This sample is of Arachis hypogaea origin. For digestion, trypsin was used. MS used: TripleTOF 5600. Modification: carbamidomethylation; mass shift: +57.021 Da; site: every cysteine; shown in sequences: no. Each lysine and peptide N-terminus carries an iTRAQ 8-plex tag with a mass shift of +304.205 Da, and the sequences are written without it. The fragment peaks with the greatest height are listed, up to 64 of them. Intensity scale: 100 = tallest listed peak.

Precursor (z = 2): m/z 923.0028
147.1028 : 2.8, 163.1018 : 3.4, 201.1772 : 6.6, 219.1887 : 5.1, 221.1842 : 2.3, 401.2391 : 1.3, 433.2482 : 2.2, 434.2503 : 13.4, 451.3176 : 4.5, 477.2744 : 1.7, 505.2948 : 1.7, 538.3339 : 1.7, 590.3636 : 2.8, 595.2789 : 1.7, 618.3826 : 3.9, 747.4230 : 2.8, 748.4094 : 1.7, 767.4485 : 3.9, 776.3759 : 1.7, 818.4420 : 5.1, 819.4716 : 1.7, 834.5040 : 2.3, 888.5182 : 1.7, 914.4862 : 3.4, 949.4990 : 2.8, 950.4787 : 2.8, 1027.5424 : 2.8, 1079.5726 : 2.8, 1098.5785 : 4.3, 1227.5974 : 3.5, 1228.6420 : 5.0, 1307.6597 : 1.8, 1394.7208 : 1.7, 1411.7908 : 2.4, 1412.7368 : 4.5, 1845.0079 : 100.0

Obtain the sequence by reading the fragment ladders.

At charge 2+, a precursor m/z of 923.0028 gives a neutral mass of 1843.991 Da.

Here is the y series, read from the C-terminus and starting from water plus a proton (19.018):
y1 451.3176: +432.2998 = K(+304.21)
y? 767.4485: +316.1309 = a gap consistent with C(+57.02) + R
y? 1027.5424: +260.0939 = a gap consistent with E + M
y? 1098.5785: +71.0361 = A
Subtract the last y ion from the whole peptide (MH+): 746.42 = residues left unassigned

From a start of one proton (1.007), the b ions read from the N-terminal end:
b1 434.2503: +433.2430 = E with the terminal +304.21
b2 505.2948: +71.0445 = A
b3 618.3826: +113.0878 = L/I
b4 747.4230: +129.0404 = E
b5 818.4420: +71.0190 = A
b6 949.4990: +131.0570 = M
b? 1307.6597: +358.1607 = residues left unassigned
(MH+ - H2O) less the final b ion: 519.33 = a gap consistent with K(+304.21) + S

The complement of y 767.4485 lies 129.06 from b 949.4990: E
The complement of y 767.4485 lies 229.10 from b 1307.6597: a gap consistent with Q + T
The complement of y 451.3176 lies 87.03 from b 1307.6597: S

Combined: EALEAME[229.10 Da]SK. These steps give only the mass of each gap. I and L are not distinguished.

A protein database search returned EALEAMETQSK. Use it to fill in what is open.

229.10: TQ, 229.106 by calculation
The whole peptide comes to 1843.981 Da, against 1843.991 measured.

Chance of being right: 99%
Fragment assignments: 434.2503 [b1] | 818.4420 [b5] | 451.3176 [y1] | 1098.5785 [y7] | 618.3826 [b3] | 767.4485 [y4] | 1227.5974 [y8] | 914.4862 [p-NH3++] | 949.4990 [b6] | 747.4230 [b4] | 1027.5424 [y6] | 1307.6597 [b9] | 1394.7208 [y10-NH3] | 505.2948 [b2]